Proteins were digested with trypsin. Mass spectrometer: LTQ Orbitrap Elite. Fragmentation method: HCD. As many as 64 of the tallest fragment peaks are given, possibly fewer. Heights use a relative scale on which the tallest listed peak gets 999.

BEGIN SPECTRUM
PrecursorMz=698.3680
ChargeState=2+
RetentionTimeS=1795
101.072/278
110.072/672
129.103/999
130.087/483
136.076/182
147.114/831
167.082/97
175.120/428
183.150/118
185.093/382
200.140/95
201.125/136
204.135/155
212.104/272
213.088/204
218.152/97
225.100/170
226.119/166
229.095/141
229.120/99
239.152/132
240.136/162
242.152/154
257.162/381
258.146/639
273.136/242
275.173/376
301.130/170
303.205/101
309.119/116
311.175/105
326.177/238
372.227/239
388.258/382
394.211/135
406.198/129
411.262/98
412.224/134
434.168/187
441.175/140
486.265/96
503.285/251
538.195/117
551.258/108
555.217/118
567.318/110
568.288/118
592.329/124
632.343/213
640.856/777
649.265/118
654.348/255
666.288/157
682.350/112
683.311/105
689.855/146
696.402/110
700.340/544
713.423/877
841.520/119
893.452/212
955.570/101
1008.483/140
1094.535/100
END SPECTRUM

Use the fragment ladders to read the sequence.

The precursor at m/z 698.3680, charge 2+, has a neutral mass of 1394.721 Da.

y ladder as read from the C-terminus, with water plus a proton (19.018) as the base:
y1 147.114: +128.096 = K
y2 275.173: +128.059 = Q
y3 388.258: +113.085 = L/I
y4 503.285: +115.027 = D
y6 713.423: +210.138 = possibly L/I + P
y7 841.520: +128.097 = K
y8 955.570: +114.050 = N
Between the last y ion and the whole peptide (MH+): 440.16 = residues not identified by this step

Series: b; read from: N-terminus; start: a proton (1.007):
b2 213.088: +212.081 = possibly D + P
b4 441.175: +228.087 = possibly M + P, or N + N
b5 555.217: +114.042 = N
b6 683.311: +128.094 = K
b8 893.452: +210.141 = possibly L/I + P
b9 1008.483: +115.031 = D
(MH+ - H2O) less the final b ion: 369.24 = residues not identified by this step

Reading, N- to C-terminus: <gap 212.081><gap 228.087>NK<gap 210.141>DLQK (unresolved stretches are given as masses). L = Leu or Ile.

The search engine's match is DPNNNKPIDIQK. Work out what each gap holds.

DP accounts for the 212.081 gap (calc. 212.080).
NN accounts for the 228.087 gap (calc. 228.086).
PI accounts for the 210.141 gap (calc. 210.137).
Whole peptide: calculated 1394.715 Da, measured 1394.721.

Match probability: 99%
Annotation:
- y1-18, 129.103
- y6, 713.423
- y1, 147.114
- y11^2, 640.856
- y2-17, 258.146
- y1-17, 130.087
- a2, 185.093
- y3, 388.258
- y2-18, 257.162
- y2, 275.173
- immonium Q, 101.072
- internal-PN, 212.104
- y4, 503.285
- y11-17^2, 632.343
- b8, 893.452
- b2, 213.088
- b6-17, 666.288
- internal-IQ, 242.152
- parent-17^2, 689.855
- internal-NN, 229.095
- b9, 1008.483
- b4, 441.175
- internal-ID-28, 201.125
- y10^2, 592.329
- y7, 841.520
- b5, 555.217
- internal-PNNNK, 568.288
- b5-17, 538.195
- b3-18, 309.119
- internal-PIDIQ, 567.318
- y6-17, 696.402
- b6, 683.311
- y8, 955.570
- internal-ID, 229.120